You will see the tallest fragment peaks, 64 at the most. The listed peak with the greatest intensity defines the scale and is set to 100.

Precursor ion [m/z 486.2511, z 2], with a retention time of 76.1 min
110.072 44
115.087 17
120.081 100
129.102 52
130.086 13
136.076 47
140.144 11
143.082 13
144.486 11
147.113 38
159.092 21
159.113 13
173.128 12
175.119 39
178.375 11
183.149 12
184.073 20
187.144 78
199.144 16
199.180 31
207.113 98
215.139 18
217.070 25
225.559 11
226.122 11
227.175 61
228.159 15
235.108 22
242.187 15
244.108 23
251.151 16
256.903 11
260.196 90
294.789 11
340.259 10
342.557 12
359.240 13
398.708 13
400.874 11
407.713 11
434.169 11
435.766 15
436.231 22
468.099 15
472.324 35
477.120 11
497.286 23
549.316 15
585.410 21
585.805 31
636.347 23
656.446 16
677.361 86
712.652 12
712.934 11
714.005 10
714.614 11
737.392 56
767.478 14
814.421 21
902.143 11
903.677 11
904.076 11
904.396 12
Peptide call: SFTSLFNR
Estimated probability: 99%
Molecular formula: C44H66N12O13
Theoretical neutral mass: 970.4872 Da
Mass error: +0.4 ppm
Bonds covered: 5 of 7
Source protein: HSP20-like chaperone (A0A0F7SX35)
Protein positions: 396-403
Precursor neutral mass: 970.488 Da
Residues whose order the peaks leave open: S1-F2, F6-N7
Peak assignments: y1 at 175.119; y3 at 436.231; y4 at 549.316; y5 at 636.347; y6 at 737.392; b2 at 235.108; a2 at 207.113; Imm-F at 120.081

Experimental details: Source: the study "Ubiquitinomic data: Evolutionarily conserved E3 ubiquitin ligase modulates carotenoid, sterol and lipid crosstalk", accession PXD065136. Sample from Phaffia rhodozyma. Conditions of this sample: strain: CBS 6938; material: cells; time: 12 h culture; extract: K-ε-GG ubiquitin remnant peptide enrichment. The enzyme used for digestion was trypsin. MS/MS on Q Exactive HF-X, fragmentation by HCD.